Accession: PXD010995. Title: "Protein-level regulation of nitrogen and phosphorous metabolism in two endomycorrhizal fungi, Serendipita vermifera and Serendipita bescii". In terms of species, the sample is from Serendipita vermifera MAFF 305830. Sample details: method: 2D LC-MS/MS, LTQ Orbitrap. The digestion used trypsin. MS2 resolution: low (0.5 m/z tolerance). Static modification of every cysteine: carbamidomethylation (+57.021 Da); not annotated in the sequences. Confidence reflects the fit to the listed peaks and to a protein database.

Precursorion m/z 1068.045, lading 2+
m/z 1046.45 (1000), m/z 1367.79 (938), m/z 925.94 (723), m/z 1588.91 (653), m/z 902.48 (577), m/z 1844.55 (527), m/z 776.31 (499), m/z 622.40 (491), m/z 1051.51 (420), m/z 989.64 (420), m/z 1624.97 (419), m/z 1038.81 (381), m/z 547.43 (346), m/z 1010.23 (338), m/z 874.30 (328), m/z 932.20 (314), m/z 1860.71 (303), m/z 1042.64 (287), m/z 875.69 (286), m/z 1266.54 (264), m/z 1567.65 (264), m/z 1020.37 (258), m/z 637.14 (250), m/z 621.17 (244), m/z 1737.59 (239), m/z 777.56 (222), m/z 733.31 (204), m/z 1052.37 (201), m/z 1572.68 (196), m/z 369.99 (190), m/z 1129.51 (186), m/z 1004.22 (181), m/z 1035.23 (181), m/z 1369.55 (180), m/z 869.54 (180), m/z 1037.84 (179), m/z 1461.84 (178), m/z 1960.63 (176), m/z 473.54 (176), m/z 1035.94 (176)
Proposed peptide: NGILLGAETNYNVNDGTITR
How sure: near certain
Chemical formula: C90H147N27O33; Calculated mass: 2134.0655 Da; Share of listed intensity explained: 43%; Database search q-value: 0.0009; From protein: Voltage-dependent ion-selective channel (M408DRAFT_69877, A0A0C2WQD4); Organism: Serendipita vermifera; Observed mass: 2134.075 Da; Residues the ladder does not order: N1-I3, A7-E8, N10-Y11, N14-D15, G16-R20
Fragment annotation:
m/z 1046.45 (1000) = n/a, m/z 1367.79 (938) = y12, m/z 925.94 (723) = y17++, m/z 1588.91 (653) = b15, m/z 902.48 (577) = n/a, m/z 1844.55 (527) = n/a, m/z 776.31 (499) = y7, m/z 622.40 (491) = b7-NH3, m/z 1051.51 (420) = n/a, m/z 989.64 (420) = y9, m/z 1624.97 (419) = y15, m/z 1038.81 (381) = n/a, m/z 547.43 (346) = y5, m/z 1010.23 (338) = n/a, m/z 874.30 (328) = n/a, m/z 932.20 (314) = n/a, m/z 1860.71 (303) = n/a, m/z 1042.64 (287) = n/a, m/z 875.69 (286) = y8, m/z 1266.54 (264) = y11, m/z 1567.65 (264) = y14, m/z 1020.37 (258) = n/a, m/z 637.14 (250) = n/a, m/z 621.17 (244) = n/a, m/z 1737.59 (239) = n/a, m/z 777.56 (222) = n/a, m/z 733.31 (204) = n/a, m/z 1052.37 (201) = n/a, m/z 1572.68 (196) = n/a, m/z 369.99 (190) = n/a, m/z 1129.51 (186) = b11-NH3, m/z 1004.22 (181) = n/a, m/z 1035.23 (181) = n/a, m/z 1369.55 (180) = n/a, m/z 869.54 (180) = b9, m/z 1037.84 (179) = n/a, m/z 1461.84 (178) = n/a, m/z 1960.63 (176) = n/a, m/z 473.54 (176) = y4-NH3, m/z 1035.94 (176) = n/a